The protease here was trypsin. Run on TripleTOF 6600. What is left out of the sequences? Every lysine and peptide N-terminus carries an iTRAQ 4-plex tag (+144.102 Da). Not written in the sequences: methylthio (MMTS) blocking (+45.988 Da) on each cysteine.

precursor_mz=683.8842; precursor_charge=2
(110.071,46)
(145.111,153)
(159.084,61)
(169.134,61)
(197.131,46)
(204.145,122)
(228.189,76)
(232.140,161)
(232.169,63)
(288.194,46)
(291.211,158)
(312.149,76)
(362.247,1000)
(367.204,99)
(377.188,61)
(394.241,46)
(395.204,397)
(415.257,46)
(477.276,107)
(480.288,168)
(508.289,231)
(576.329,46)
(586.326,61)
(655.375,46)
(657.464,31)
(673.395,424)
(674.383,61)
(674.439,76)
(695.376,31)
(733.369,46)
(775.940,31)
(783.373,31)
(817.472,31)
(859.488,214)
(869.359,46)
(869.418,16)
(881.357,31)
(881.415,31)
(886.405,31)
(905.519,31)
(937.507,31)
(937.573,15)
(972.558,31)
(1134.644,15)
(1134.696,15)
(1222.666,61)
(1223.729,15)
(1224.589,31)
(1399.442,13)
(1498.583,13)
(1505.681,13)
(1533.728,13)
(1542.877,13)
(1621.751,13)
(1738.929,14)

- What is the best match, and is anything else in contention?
  SYIWPVDAK [firm, 99%]

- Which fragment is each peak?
  204.145: a1; 232.140: b1; 291.211: y1; 362.247: y2; 367.204: a2; 377.188: b2-H2O; 395.204: b2; 477.276: y3; 480.288: a3; 508.289: b3; 655.375: y5-H2O; 673.395: y5; 859.488: y6; 972.558: y7